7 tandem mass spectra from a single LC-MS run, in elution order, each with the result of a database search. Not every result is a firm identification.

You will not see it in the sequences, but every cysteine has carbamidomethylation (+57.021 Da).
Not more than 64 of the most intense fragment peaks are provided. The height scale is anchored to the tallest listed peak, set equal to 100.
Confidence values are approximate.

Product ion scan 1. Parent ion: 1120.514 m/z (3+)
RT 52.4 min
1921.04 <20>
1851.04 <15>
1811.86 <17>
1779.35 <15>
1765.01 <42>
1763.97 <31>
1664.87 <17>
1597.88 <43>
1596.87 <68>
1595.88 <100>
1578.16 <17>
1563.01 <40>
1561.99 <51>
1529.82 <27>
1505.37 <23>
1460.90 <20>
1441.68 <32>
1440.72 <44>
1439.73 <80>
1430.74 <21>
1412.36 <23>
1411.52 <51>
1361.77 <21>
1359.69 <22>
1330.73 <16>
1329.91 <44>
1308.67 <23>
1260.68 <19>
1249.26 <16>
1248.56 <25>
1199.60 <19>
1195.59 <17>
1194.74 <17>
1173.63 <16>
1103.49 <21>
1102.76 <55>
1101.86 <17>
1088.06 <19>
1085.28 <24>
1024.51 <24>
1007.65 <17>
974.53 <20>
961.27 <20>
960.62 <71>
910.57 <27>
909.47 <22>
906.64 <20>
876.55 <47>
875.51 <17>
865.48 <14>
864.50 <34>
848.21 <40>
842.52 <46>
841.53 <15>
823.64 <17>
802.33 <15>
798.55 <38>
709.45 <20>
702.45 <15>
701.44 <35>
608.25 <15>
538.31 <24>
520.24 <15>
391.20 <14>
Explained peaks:
mz,ion
608.25,y5
709.45,y6
909.47,y8
1173.63,y10
1260.68,y11
1361.77,y12
1595.88,y14
848.21,y15++
960.62,y18++
1248.56,y23++
1329.91,y24++
1411.52,y25++
974.53,y26+++
538.31,b5
701.44,b6
864.50,b7
1024.51,b8
1194.74,b10
1765.01,b16
1085.28,b20-H2O++
702.45,b6 isotope
865.48,b7 isotope
1596.87,y14 isotope
Rank 1: VHDSVYYCVAN[Deamidated]MPGAVPHTSTYSLTNSTMR
ID confidence: moderate
Also possible: VHDSVYYCVANMPGAVPHTSTYSLTNSTMR with an M+1 precursor - very weak
A deamidated peptide is hard to tell from a heavier isotope of the unmodified one.

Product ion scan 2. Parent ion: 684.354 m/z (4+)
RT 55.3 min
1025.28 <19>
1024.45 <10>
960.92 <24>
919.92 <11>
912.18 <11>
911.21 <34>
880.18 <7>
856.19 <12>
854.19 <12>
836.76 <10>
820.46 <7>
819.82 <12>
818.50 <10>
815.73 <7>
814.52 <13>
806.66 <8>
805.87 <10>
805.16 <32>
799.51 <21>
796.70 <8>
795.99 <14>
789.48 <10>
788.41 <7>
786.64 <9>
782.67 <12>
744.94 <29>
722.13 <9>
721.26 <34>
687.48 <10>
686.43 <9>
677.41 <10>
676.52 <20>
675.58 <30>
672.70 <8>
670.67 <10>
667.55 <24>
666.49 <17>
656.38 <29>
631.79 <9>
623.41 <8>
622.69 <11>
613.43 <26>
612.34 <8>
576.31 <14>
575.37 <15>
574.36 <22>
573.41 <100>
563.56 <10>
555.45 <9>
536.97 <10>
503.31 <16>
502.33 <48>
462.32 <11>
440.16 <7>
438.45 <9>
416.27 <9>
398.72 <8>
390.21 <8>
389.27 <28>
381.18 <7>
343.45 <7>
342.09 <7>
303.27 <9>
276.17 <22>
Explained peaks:
mz,ion
276.17,y2
389.27,y3
502.33,y4
573.41,y5
686.43,y6
814.52,y7
820.46,y16++
805.16,b15++
911.21,b17++
960.92,b18++
1024.45,b19++
721.26,b20+++
880.18,y17-H2O++
795.99,b15-H2O++
390.21,y3 isotope
503.31,y4 isotope
574.36,y5 isotope
Rank 1: HIIEEYATHPGDTGSPDVQIALLTR with an M+1 precursor
ID confidence: very strong
Molecular formula: C120H189N33O40
Bonds covered: 9 of 24

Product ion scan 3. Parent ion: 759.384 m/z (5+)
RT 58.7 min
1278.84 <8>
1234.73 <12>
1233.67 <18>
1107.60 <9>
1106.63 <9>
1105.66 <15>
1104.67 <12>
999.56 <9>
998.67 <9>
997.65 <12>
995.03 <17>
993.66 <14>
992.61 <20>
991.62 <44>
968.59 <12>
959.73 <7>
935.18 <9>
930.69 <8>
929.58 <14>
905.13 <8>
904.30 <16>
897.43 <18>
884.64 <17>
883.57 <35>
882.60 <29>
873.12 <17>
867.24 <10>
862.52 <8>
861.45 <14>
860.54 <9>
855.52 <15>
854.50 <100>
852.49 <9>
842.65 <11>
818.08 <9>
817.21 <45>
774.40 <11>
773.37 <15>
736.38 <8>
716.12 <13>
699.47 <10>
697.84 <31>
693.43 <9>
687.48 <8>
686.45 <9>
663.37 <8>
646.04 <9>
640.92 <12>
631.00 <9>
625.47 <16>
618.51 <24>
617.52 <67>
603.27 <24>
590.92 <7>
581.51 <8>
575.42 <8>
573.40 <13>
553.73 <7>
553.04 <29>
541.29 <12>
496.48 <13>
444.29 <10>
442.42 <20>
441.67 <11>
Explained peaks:
mz,ion
860.54,y16++
904.30,y17++
603.27,y17+++
968.59,y18++
854.50,y24+++
897.43,y25+++
442.42,b4
541.29,b5
699.47,b7
991.62,b9
496.48,b9++
1104.67,b10
553.04,b10++
1233.67,b11
617.52,b11++
873.12,b16++
929.58,b17++
959.73,y18-H2O++
625.47,b6-NH3
992.61,b9 isotope
1234.73,b11 isotope
Rank 1: KLAEVTGYEIEPADDLIESSSDN[Deamidated]GAYITVHSAIKR
ID confidence: weak

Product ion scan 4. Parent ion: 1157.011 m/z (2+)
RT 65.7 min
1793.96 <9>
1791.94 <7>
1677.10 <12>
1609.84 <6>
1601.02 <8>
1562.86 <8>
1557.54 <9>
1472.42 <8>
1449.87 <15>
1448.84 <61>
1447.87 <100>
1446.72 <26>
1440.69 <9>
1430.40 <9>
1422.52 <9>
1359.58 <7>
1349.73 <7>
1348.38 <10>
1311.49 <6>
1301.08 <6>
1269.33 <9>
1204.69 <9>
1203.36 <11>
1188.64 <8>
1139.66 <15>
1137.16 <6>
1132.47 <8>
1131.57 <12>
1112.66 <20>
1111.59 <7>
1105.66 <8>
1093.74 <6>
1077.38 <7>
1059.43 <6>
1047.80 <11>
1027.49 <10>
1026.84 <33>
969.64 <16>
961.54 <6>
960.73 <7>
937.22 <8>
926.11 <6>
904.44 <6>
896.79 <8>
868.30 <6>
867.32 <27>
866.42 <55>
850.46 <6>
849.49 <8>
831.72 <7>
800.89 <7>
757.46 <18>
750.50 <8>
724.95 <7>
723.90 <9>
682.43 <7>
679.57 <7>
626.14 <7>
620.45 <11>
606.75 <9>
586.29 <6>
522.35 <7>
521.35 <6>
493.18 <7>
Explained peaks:
mz,ion
521.35,y5
620.45,y6
757.46,y7
1131.57,y10
1349.73,y12
1446.72,y13
723.90,y13++
969.64,y17++
1026.84,y18++
522.35,b4
866.42,b7
1440.69,b12
1791.94,b15
849.49,b7-NH3
1422.52,b12-H2O
867.32,b7 isotope
1132.47,y10 isotope
Rank 1: MENFNN[Deamidated]DPFACVDHVGFAVK with an M+1 precursor
ID confidence: weak
Also possible: MENFN[Deamidated]NDPFACVDHVGFAVK with an M+1 precursor - weak

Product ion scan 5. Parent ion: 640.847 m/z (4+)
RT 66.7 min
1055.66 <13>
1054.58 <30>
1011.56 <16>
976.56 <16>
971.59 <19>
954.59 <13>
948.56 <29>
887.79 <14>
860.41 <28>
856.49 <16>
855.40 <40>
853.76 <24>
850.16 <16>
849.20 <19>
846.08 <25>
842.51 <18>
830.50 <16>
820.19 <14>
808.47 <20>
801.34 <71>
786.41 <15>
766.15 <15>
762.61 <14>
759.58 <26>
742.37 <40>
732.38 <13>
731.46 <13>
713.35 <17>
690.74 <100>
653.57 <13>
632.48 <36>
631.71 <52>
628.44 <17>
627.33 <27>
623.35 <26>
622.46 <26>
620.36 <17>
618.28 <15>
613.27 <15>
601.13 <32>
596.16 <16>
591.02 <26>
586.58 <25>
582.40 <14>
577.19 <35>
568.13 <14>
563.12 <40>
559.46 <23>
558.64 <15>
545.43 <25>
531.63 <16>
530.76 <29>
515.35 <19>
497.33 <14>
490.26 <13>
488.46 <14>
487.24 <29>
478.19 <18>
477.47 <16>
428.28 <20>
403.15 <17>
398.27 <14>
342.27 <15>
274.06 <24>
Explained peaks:
mz,ion
627.33,y5
742.37,y6
855.40,y7
954.59,y8
1011.56,y9
601.13,y17+++
801.34,y22+++
274.06,b3
403.15,b4
490.26,b5
591.02,b11++
690.74,y13++ or y19+++
Rank 1: TGDESIRPNPLVGVLGVIDDVHTR with an M+1 precursor
ID confidence: strong
Also possible: TGDESIRPN[Deamidated]PLVGVLGVIDDVHTR - very weak
A deamidated peptide is hard to tell from a heavier isotope of the unmodified one.
Molecular formula: C110H183N33O37
Bonds covered: 11 of 23

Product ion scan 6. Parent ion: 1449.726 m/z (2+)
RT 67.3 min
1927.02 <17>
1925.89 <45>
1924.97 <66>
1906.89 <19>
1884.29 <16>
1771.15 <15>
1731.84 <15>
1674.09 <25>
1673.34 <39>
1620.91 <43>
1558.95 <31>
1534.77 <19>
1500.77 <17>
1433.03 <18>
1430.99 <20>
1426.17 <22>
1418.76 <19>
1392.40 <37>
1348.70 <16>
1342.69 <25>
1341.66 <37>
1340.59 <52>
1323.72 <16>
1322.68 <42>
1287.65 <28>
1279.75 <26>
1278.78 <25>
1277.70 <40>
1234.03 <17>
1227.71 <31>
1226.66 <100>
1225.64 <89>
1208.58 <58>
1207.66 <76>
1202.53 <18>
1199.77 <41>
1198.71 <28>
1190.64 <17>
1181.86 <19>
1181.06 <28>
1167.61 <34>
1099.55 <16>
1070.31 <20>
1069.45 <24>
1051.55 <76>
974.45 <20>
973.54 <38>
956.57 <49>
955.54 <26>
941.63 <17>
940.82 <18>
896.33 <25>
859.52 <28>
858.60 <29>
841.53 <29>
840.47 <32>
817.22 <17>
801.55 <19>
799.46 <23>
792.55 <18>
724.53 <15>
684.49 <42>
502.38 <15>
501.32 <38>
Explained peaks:
mz,ion
501.32,y4
858.60,y7
973.54,y8
1225.64,y10
1340.59,y11
801.55,b8
1099.55,b11
1198.71,b12
1924.97,b18
840.47,y7-H2O
955.54,y8-H2O
1322.68,y11-H2O
1534.77,y13-H2O
1287.65,y23-H2O++
684.49,b7-H2O
1906.89,b18-H2O
502.38,y4 isotope
974.45,y8 isotope
1323.72,y11-H2O isotope
1341.66,y11 isotope
1925.89,b18 isotope
Rank 1: TFGVSPIVALNVFPDDHDDEIDAVRR with an M+1 precursor
ID confidence: strong
Also possible: TFGVSPIVALN[Deamidated]VFPDDHDDEIDAVRR - very weak
A deamidated peptide is hard to tell from a heavier isotope of the unmodified one.
Molecular formula: C128H197N35O42
Bonds covered: 8 of 25

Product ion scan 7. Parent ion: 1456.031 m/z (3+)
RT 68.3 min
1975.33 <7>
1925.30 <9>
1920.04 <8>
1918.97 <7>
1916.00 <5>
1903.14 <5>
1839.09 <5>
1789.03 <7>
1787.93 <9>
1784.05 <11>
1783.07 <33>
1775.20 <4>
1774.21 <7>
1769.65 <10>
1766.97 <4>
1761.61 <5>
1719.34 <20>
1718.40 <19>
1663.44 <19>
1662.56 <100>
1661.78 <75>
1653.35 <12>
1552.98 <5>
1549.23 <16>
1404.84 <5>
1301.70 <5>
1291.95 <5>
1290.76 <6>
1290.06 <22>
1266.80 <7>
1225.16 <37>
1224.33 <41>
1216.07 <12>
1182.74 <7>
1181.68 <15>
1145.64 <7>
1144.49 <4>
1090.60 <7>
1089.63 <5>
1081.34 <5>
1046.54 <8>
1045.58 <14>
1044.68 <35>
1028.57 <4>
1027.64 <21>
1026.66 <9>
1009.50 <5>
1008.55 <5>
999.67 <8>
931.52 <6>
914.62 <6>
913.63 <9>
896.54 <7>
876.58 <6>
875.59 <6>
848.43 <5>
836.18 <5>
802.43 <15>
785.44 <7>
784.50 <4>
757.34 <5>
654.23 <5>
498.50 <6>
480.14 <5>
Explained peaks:
mz,ion
1224.33,y22++
1290.06,y23++
1549.23,y28++
1718.40,y31++
1783.07,y32++
802.43,b8
1044.68,b10
1787.93,b17
1918.97,b18
785.44,b8-NH3
913.63,b9-H2O
1026.66,b10-H2O
1027.64,b10-NH3 or y9-H2O
1216.07,y22-H2O++ or y22-NH3++
1925.30,y35++ or b36++
914.62,b9-H2O isotope
1789.03,b17 isotope
1920.04,b18 isotope
Rank 1: TTDVTGNIELPEGTEMVMPGDNTTMSVHLIHPVAMEEQ[Deamidated]LK
ID confidence: very weak
Also possible: TTDVTGNIELPEGTEMVMPGDN[Deamidated]TTMSVHLIHPVAMEEQLK - very weak
The site of the modification is ambiguous.

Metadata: Source organism: Cutibacterium granulosum DSM 20700. Proteins were digested with trypsin. Instrument: Orbitrap Fusion Lumos (fragmentation by CID). The fragment scans are low resolution (about ±0.5 m/z).